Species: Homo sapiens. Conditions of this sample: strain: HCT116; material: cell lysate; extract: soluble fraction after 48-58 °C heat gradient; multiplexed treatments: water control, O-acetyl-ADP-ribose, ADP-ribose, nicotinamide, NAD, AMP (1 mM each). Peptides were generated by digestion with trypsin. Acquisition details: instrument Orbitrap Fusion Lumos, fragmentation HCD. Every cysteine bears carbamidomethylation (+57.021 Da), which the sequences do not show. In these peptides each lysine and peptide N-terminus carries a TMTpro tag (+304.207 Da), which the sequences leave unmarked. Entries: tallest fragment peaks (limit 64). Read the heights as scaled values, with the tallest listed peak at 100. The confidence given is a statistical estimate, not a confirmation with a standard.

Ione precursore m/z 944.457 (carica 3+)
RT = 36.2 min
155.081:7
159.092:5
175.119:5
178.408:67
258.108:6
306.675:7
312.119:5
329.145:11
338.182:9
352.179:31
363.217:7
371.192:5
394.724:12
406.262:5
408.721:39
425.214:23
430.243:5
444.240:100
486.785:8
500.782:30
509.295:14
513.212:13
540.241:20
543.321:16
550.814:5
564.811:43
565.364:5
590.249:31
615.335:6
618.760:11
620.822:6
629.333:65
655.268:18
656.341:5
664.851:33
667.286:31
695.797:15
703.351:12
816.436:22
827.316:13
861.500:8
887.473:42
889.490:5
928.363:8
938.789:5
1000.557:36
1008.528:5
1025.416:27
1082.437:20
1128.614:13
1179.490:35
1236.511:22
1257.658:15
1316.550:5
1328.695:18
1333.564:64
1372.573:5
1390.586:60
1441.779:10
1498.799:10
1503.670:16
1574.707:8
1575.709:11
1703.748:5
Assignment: THCLALQEALGPGPGPTGDDDYSR
Match probability: 99%
Matched intensity: 86%; Bond coverage: 21 of 23; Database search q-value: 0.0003; Protein match: Probable thioesterase PNKD (PNKD, Q8N490); Species: Homo sapiens; Residues the ladder does not order: G18-D19, Y22-S23
Fragment ions:
155.081:7 [GP internal]
159.092:5 [n/a]
175.119:5 [y(1)]
178.408:67 [n/a]
258.108:6 [QE internal]
306.675:7 [n/a]
312.119:5 [n/a]
329.145:11 [QEA internal]
338.182:9 [n/a]
352.179:31 [b(3)²⁺]
363.217:7 [n/a]
371.192:5 [LQE internal]
394.724:12 [n/a]
406.262:5 [b(1)]
408.721:39 [b(4)²⁺]
425.214:23 [y(3)]
430.243:5 [n/a]
444.240:100 [b(5)²⁺]
486.785:8 [n/a]
500.782:30 [b(6)²⁺]
509.295:14 [n/a]
513.212:13 [y(9)²⁺]
540.241:20 [y(4)]
543.321:16 [b(2)]
550.814:5 [n/a]
564.811:43 [b(7)²⁺]
565.364:5 [n/a]
590.249:31 [y(11)²⁺]
615.335:6 [n/a]
618.760:11 [y(12)²⁺]
620.822:6 [b(8)-NH3²⁺]
629.333:65 [b(8)²⁺]
655.268:18 [y(5)]
656.341:5 [b(9)-NH3²⁺]
664.851:33 [b(9)²⁺]
667.286:31 [y(13)²⁺]
695.797:15 [y(14)²⁺]
703.351:12 [b(3)]
816.436:22 [b(4)]
827.316:13 [y(7)]
861.500:8 [n/a]
887.473:42 [b(5)]
889.490:5 [n/a]
928.363:8 [y(8)]
938.789:5 [parent-NH3³⁺]
1000.557:36 [b(6)]
1008.528:5 [n/a]
1025.416:27 [y(9)]
1082.437:20 [y(10)]
1128.614:13 [b(7)]
1179.490:35 [y(11)]
1236.511:22 [y(12)]
1257.658:15 [b(8)]
1316.550:5 [y(13)-NH3]
1328.695:18 [b(9)]
1333.564:64 [y(13)]
1372.573:5 [y(14)-H2O]
1390.586:60 [y(14)]
1441.779:10 [b(10)]
1498.799:10 [b(11)]
1503.670:16 [y(15)]
1574.707:8 [y(16)]
1575.709:11 [y(16) M+1]
1703.748:5 [y(17)]